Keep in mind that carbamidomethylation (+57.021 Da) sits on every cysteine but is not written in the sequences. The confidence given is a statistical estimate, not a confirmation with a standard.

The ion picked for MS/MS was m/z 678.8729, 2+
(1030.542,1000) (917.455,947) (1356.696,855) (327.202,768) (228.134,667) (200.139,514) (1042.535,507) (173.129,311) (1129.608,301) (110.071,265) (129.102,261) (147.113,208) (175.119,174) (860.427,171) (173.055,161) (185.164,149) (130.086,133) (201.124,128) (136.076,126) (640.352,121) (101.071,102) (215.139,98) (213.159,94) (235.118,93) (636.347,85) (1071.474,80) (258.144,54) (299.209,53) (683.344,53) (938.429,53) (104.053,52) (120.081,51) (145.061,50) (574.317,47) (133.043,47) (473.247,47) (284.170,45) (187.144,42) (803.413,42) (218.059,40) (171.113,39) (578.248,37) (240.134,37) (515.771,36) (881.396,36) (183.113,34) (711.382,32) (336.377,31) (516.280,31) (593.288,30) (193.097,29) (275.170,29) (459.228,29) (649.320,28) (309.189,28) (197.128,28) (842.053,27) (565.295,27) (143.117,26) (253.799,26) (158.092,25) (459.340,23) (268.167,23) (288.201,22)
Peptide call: NLVIGGYGTGHIR
Posterior probability: 0.99
PTMs: none; Elemental formula: C60H97N19O17; Precursor error: +0.2 ppm; Intensity explained: 58%; Bonds covered: 8 of 12; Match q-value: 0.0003; Measured neutral mass: 1355.731 Da; Order taken from the database: N1-L2, G8-H11
Peaks accounted for: {"110.07": "Imm-H", "136.08": "Imm-Y", "143.12": "internal IG-CO", "158.09": "y1-NH3", "171.11": "internal IG", "175.12": "y1", "185.16": "internal LV-CO", "200.14": "a2", "213.16": "internal LV", "228.13": "b2", "288.20": "y2", "299.21": "a3", "309.19": "b3-H2O", "327.20": "b3", "459.23": "y9++", "515.77": "y10++", "640.35": "y6", "803.41": "y7", "860.43": "y8", "917.46": "y9", "1030.54": "y10", "1129.61": "y11"}

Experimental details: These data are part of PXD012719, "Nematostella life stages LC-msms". Taxon: Nematostella vectensis. Cleaved with trypsin. The instrument was Q Exactive. Fragments with a clear isotope pattern were recalculated as singly charged ions.